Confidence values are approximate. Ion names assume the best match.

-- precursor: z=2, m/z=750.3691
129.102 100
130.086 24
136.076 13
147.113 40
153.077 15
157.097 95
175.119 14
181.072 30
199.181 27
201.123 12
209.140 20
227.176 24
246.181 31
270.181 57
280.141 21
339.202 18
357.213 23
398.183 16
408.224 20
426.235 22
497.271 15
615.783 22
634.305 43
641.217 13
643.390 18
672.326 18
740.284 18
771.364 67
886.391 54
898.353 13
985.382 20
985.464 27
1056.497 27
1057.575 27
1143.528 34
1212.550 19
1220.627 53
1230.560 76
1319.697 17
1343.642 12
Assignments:
147.113 → y1
246.181 → y2
634.305 → y6
771.364 → y7
886.391 → y8
985.464 → y9
1056.497 → y10
1143.528 → y11
1230.560 → y12
615.783 → y12 2+
1343.642 → y13
672.326 → y13 2+
157.097 → b1
270.181 → b2
357.213 → b3
130.086 → y1-NH3
1212.550 → y12-H2O
339.202 → b3-H2O
426.235 → b4-H2O
497.271 → b5-H2O
129.102 → a1
201.123 → LS internal
Call: (+43.01)-LLSSAVDHGSDEVK
Estimated confidence: very high, 99%
Alternatives: none
Mass error: -1.8 ppm
Explained intensity: 69%
Backbone bonds with an ion: 10 of 13
Source protein: T-complex protein 1 subunit beta (CCT2, P78371)
Location: 141-154
Taxon: Homo sapiens
Stretches of unproven order: G9-E12

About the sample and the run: Sample: Homo sapiens. For these spectra the fragmentation method was HCD.